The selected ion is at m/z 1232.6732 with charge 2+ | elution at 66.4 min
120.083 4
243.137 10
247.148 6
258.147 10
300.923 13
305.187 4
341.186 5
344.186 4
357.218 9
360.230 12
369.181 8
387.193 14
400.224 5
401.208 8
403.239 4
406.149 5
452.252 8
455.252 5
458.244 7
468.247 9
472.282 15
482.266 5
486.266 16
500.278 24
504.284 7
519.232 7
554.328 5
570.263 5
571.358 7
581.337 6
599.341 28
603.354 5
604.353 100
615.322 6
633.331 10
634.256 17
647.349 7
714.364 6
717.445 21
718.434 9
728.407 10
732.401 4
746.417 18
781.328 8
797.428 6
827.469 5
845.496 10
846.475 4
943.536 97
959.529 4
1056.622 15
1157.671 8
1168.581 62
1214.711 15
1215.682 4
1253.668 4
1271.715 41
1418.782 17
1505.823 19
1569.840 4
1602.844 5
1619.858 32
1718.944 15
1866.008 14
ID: IETGVVFVNSFGGTLPELPFGGVK, probability 99%
Calculated mass: 2463.3050 Da
Precursor mass error: +10.9 ppm
Matched intensity: 64%
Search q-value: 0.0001
Assigned peaks:
120.083 4 imm(F)
243.137 10 b(2)
247.148 6 int. VF
258.147 10 int. TGV
300.923 13 ?
305.187 4 ?
341.186 5 ?
344.186 4 b(3)
357.218 9 int. TGVV
360.230 12 y(4)
369.181 8 ?
387.193 14 int. ETGV
400.224 5 ?
401.208 8 b(4)
403.239 4 int. GVVF
406.149 5 ?
452.252 8 ?
455.252 5 ?
458.244 7 int. PFGGV
468.247 9 ?
472.282 15 a(5)
482.266 5 b(5)-H2O
486.266 16 ?
500.278 24 b(5)
504.284 7 ?
519.232 7 ?
554.328 5 ?
570.263 5 ?
571.358 7 ?
581.337 6 b(6)-H2O
599.341 28 ?
603.354 5 ?
604.353 100 y(6)
615.322 6 ?
633.331 10 ?
634.256 17 ?
647.349 7 ?
714.364 6 ?
717.445 21 y(7)
718.434 9 ?
728.407 10 b(7)-H2O
732.401 4 ?
746.417 18 b(7)
781.328 8 ?
797.428 6 ?
827.469 5 b(8)-H2O
845.496 10 ?
846.475 4 y(8)
943.536 97 y(9)
959.529 4 b(9)
1056.622 15 y(10)
1157.671 8 y(11)
1168.581 62 ?
1214.711 15 ?
1215.682 4 ?
1253.668 4 ?
1271.715 41 y(13)
1418.782 17 y(14)
1505.823 19 y(15)
1569.840 4 ?
1602.844 5 y(16)-NH3
1619.858 32 y(16)
1718.944 15 y(17)
1866.008 14 y(18)

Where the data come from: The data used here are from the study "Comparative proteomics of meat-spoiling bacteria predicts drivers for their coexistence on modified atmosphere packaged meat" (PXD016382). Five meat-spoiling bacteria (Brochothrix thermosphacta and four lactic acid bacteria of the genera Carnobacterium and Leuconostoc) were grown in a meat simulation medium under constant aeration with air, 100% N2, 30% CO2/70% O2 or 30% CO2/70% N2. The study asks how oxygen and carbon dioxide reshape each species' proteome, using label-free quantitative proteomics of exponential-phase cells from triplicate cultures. Recorded for this sample: material: bacterial cells; medium: meat simulation medium; time: exponential growth phase. The protease used was trypsin. The measurements used Q Exactive HF-X as the mass spectrometer and HCD for fragmentation.